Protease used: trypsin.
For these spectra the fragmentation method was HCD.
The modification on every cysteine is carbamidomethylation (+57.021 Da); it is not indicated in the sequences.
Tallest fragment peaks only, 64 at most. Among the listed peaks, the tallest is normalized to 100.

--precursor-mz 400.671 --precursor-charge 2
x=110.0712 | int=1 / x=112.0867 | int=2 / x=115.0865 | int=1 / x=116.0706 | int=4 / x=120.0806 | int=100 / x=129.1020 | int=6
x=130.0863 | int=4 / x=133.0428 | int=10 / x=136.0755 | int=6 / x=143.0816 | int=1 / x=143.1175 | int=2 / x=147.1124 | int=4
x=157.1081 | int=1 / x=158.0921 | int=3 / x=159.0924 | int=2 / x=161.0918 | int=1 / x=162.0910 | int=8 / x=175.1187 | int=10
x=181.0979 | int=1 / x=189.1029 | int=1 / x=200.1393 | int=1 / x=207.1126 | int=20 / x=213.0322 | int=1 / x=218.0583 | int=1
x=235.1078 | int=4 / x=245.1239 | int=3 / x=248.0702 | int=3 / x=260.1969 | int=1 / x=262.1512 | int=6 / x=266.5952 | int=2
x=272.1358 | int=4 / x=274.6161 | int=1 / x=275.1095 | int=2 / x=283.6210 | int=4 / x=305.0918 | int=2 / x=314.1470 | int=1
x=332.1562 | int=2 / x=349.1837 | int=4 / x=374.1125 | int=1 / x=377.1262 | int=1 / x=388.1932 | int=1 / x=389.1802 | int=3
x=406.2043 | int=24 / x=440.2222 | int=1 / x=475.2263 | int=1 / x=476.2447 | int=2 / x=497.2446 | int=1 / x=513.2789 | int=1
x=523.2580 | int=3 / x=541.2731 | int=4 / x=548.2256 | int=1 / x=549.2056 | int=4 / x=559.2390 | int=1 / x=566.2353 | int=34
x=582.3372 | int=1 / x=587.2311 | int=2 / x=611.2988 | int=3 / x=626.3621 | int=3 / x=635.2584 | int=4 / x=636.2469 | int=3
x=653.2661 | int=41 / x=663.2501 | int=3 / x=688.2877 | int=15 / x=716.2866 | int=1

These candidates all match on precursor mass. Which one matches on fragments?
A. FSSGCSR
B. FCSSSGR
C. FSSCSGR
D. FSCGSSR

The answer is D, FSCGSSR. b and y ions matched in the spectrum: 6 for A, 3 for B, 5 for C and 8 for D.

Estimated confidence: 0.99
Peak assignments: imm R-NH3 (112.0867); imm F (120.0806); imm C(cam) (133.0428); y1-H2O (157.1081); y1-NH3 (158.0921); y1 (175.1187); a2 (207.1126); internal CG (218.0583); b2 (235.1078); y2-NH3 (245.1239); internal SC (248.0702); y2 (262.1512); y5-H2O++ (274.6161); y5-NH3++ (275.1095); y5++ (283.6210); internal SCG (305.0918); y3-NH3 (332.1562); y3 (349.1837); b3-H2O (377.1262); y4-H2O (388.1932); y4-NH3 (389.1802); y4 (406.2043); y5-H2O (548.2256); y5-NH3 (549.2056); y5 (566.2353); y6-H2O (635.2584); y6-NH3 (636.2469); y6 (653.2661)